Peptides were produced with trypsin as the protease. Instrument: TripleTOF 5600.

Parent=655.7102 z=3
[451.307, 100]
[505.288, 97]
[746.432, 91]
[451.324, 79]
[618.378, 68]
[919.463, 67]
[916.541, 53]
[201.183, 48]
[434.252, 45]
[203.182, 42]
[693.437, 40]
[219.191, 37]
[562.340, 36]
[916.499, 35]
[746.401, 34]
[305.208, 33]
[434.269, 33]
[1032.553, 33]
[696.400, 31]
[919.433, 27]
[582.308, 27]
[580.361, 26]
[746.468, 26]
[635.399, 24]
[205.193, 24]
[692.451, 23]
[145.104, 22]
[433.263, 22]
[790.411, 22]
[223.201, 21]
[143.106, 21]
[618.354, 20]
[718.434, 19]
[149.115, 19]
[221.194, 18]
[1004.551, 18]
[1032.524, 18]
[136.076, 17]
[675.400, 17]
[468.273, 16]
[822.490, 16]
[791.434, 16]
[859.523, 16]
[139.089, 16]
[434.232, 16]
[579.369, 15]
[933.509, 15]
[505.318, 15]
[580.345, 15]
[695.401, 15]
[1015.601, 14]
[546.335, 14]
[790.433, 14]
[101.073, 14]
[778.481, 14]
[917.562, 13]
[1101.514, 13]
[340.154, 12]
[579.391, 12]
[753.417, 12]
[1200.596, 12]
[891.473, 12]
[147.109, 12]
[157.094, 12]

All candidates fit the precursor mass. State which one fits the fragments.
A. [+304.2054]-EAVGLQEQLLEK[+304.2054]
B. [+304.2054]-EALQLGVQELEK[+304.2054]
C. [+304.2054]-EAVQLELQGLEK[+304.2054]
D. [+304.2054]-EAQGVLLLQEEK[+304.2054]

B, that is, [+304.2054]-EALQLGVQELEK[+304.2054]. Per candidate, the matched b and y ions number 5 for A, 11 for B, 5 for C and 5 for D.

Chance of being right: 90%
Ions assigned: 451.324 is y1, 580.361 is y2, 693.437 is y3, 822.490 is y4, 434.252 is b1, 505.288 is b2, 618.378 is b3, 746.432 is b4, 859.523 is b5, 916.541 is b6, 1015.601 is b7, 562.340 is y2-H2O, 933.509 is y5-NH3